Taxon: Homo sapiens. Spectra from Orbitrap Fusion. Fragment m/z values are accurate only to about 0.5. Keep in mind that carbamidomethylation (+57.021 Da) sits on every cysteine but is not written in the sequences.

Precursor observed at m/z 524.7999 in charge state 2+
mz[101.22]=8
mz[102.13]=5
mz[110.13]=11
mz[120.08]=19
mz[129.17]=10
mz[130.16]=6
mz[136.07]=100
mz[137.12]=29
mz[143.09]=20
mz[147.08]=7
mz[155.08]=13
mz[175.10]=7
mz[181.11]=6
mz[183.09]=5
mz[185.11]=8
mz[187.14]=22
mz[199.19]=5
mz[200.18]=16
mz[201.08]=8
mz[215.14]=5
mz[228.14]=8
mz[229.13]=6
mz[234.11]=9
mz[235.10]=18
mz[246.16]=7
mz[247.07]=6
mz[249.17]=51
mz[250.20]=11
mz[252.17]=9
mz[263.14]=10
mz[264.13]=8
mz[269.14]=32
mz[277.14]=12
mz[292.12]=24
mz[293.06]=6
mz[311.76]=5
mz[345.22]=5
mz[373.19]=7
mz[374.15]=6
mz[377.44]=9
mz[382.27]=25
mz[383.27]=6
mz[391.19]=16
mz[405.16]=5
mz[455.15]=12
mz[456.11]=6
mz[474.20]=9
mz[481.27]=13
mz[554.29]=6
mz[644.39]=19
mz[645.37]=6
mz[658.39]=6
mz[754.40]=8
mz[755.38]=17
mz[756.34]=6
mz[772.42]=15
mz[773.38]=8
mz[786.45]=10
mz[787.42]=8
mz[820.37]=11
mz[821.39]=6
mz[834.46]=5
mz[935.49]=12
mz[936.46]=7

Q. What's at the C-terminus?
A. It is lysine (K).

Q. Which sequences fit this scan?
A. IYQYVINK[Label:13C(6)15N(2)]
Conf.: 0.99

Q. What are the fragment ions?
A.
136.07  Imm-Y
155.08  y1
249.17  a2
252.17  y2-NH3
269.14  y2
277.14  b2
382.27  y3
383.27  y3 isotope
405.16  b3
481.27  y4
644.39  y5
645.37  y5 isotope
754.40  y6-H2O
755.38  y6-NH3
756.34  y6-NH3 isotope
772.42  y6
773.38  y6 isotope
935.49  y7
936.46  y7 isotope